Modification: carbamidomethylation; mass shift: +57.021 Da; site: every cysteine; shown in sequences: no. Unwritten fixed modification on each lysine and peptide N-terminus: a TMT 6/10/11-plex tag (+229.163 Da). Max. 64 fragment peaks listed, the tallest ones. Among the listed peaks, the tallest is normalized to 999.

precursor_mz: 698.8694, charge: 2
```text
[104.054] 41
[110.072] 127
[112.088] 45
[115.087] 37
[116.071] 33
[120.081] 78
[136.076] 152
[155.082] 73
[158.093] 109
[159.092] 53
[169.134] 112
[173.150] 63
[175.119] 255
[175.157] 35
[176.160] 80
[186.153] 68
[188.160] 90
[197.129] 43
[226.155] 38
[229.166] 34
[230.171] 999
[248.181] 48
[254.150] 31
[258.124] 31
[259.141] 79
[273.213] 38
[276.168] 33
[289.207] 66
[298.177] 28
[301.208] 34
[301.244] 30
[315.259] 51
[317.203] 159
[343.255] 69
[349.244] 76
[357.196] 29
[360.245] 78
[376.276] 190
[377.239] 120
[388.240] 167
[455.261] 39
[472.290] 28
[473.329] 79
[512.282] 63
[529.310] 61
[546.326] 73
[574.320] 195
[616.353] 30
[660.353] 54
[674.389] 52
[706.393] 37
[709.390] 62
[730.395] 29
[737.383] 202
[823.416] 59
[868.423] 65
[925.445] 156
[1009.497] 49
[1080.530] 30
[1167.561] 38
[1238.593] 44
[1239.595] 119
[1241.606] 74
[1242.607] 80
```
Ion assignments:
mz,ion
175.12,y1
276.17,y2
472.29,y4
529.31,y5
660.35,y6
823.42,y7
1009.50,y8
1080.53,y9
317.20,b1
388.24,b2
574.32,b3
737.38,b4
868.42,b5
925.45,b6
158.09,y1-NH3
259.14,y2-NH3
455.26,y4-NH3
512.28,y5-NH3
289.21,a1
360.25,a2
546.33,a3
709.39,a4
155.08,int(GP)
169.13,int(PV-CO)
197.13,int(PV)
254.15,int(GPV)
258.12,int(AW)
298.18,int(PVT)
104.05,imm M
112.09,imm R-NH3
136.08,imm Y
159.09,imm W
230.17,tag ion
Shortlist: {"SAWYMGPVTR": "almost certain"}
Mods: only the fixed ones
Mass error: +5.0 ppm
Share of listed intensity explained: 65%
Source protein: Crk-like protein (Crkl, P47941)
Organism: Mus musculus
Order not fixed by the main ion series: P7-V8

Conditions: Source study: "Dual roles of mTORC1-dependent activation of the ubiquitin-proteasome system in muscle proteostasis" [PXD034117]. Sampled organism(s): Mus musculus. Recorded for this sample: material: skeletal muscle. The proteins were cleaved with trypsin. Spectra were acquired on Q Exactive HF.